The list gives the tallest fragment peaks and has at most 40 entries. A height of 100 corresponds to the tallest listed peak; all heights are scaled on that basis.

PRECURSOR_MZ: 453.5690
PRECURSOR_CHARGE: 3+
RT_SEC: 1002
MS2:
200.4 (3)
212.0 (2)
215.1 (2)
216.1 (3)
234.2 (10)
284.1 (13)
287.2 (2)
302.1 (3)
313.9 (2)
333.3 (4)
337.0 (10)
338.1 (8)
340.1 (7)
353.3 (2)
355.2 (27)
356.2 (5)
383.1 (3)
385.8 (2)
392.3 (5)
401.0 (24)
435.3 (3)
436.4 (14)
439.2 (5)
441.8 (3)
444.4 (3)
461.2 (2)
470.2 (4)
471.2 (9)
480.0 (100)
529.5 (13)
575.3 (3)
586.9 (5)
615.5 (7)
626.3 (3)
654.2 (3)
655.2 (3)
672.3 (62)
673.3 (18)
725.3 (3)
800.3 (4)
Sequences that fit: {"EGDVSAKPNQVSK": "high, 99%"}
PTMs: none
Chemical formula: C56H95N17O22
Theoretical neutral mass: 1357.6838 Da
Precursor mass error: +1.0 ppm
Intensity explained: 75%
Bonds covered: 11 of 12
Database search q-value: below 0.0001
Source protein: Probable cytosol aminopeptidase (pepA, O32106)
Measured neutral mass: 1357.685 Da
Residues whose order the peaks leave open: S12-K13
Peak annotations:
y2: 234.2
y3: 333.3
y4: 461.2
y5: 575.3
y6: 672.3
y6 2+: 337.0
y7: 800.3
y8 2+: 436.4
y9 2+: 480.0
y10 2+: 529.5
y11 2+: 586.9
y12 2+: 615.5
b3: 302.1
y2-H2O: 216.1
b3-H2O: 284.1
b4-H2O: 383.1
b5-H2O: 470.2
b4 or y7 2+: 401.0
y6 M+1: 673.3

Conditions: Sample organism: Bacillus subtilis subsp. subtilis NCIB 3610 = ATCC 6051 = DSM 10. Sample conditions: strain: NCIB 3610; material: pellicle biofilm cells; time: 28 h. The digesting enzyme was trypsin. Frag. method: HCD. Expect fragment mass errors of up to 0.5 m/z.